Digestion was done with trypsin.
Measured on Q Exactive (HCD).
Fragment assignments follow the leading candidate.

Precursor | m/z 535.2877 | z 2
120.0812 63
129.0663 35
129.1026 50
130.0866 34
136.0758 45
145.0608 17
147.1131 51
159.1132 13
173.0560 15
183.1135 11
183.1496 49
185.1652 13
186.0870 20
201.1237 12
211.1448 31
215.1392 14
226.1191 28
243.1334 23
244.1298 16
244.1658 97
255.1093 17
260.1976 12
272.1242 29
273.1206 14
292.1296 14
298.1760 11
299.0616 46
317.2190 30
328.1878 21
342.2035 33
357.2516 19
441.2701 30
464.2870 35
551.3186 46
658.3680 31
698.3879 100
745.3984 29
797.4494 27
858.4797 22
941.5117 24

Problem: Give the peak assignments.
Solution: 698.3879 -> y6; 120.0812 -> Imm-F; 147.1131 -> y1; 129.1026 -> y1-H2O; 551.3186 -> y5; 129.0663 -> b2; 464.2870 -> y4; 130.0866 -> y1-NH3; 317.2190 -> y3; 226.1191 -> internal GSV-H2O; 797.4494 -> y7; 941.5117 -> y9; 186.0870 -> b3; 255.1093 -> b4-H2O; 145.0608 -> internal GS; 244.1298 -> internal GSV; 292.1296 -> internal SFG; 273.1206 -> b4; 260.1976 -> y2

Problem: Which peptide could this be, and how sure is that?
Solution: GAGSVFSFGLK [99%]

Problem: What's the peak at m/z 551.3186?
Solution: It is y5 at m/z 551.3186: the last 5 residues (SFGLK), charge 1+.

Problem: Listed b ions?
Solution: b2, b3 and b4.

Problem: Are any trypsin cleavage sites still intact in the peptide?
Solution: No missed cleavages.